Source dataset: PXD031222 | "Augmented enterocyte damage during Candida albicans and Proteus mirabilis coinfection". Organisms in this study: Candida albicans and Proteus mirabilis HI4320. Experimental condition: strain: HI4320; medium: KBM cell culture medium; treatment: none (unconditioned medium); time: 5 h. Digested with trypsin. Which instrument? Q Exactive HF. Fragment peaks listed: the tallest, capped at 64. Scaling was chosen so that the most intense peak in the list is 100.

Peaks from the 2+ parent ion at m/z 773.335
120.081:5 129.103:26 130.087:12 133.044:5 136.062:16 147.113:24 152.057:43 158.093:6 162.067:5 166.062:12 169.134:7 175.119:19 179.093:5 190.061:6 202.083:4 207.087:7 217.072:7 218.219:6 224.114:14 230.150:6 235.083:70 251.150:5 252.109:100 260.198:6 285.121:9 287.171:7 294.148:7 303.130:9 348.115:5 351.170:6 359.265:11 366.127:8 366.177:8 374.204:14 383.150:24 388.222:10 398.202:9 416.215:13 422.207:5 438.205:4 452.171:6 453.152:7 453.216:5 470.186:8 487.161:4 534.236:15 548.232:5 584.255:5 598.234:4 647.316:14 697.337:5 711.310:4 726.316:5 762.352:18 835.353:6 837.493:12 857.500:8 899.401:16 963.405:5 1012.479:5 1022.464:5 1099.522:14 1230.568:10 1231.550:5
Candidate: NHMSLHDLC(cam)SGM(ox)K
Match confidence: 0.99
Calculated mass: 1544.6534 Da; Bonds covered: 10 of 12; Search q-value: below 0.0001; From protein: Phosphoglucosamine mutase (glmM, B4F2B5); Residues: 355-367; Observed mass: 1544.655 Da; Order taken from the database: N1-H2, H6-D7
Ion assignments:
147.113,y1
294.148,y2
351.170,y3
438.205,y4
598.234,y5
711.310,y6
963.405,y8
252.109,b2
383.150,b3
470.186,b4
835.353,b7
129.103,y1-H2O
130.087,y1-NH3
230.150,y2-CH4SO
287.171,y3-CH4SO
374.204,y4-CH4SO
534.236,y5-CH4SO
647.316,y6-CH4SO
899.401,y8-CH4SO
1099.522,y10-CH4SO
1230.568,y11-CH4SO
235.083,b2-NH3
366.127,b3-NH3
452.171,b4-H2O
453.152,b4-NH3
224.114,a2
251.150,internal LH
366.177,internal LHD
133.044,immonium C(cam)